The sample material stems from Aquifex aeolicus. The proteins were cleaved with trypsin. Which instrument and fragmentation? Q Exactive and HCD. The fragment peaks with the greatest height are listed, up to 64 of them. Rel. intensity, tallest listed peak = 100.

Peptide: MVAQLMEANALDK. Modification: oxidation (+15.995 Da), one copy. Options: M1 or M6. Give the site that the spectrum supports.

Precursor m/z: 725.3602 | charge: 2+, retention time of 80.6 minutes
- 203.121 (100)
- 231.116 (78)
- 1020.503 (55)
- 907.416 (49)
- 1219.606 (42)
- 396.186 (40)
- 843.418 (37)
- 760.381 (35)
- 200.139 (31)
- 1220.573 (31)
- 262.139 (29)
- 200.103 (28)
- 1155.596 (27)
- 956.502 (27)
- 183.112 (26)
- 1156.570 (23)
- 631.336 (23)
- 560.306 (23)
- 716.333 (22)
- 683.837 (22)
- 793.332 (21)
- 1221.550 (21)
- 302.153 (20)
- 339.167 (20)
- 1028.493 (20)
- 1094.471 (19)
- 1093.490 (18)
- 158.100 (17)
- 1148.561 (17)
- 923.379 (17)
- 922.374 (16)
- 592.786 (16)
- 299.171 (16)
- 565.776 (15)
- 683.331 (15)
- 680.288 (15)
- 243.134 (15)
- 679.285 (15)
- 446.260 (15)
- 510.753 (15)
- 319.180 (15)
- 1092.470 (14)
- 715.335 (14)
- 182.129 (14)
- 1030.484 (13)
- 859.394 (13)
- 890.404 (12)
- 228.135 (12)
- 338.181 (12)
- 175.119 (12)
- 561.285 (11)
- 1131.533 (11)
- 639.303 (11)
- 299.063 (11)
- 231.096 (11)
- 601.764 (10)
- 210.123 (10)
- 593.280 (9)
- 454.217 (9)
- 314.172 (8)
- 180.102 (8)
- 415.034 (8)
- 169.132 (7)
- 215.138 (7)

Placement on M6 fits b2 at 231.116, y8 at 907.416 and y9 at 1020.503; placement on M1 does not. It is on M6, making the peptide MVAQLM(ox)EANALDK.

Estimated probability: 0.99
Marked peaks: 200.103 is internal AQ; 203.121 is a2; 231.116 is b2; 262.139 is y2; 299.171 is internal VAQ; 302.153 is b3; 446.260 is y4; 454.217 is y8 2+; 510.753 is y9 2+; 560.306 is y5; 565.776 is y10-H2O 2+; 631.336 is y6; 760.381 is y7; 843.418 is y8-CH4SO; 890.404 is b8; 907.416 is y8; 956.502 is y9-CH4SO; 1020.503 is y9; 1131.533 is y10-NH3; 1148.561 is y10; 1155.596 is y11-CH4SO; 1219.606 is y11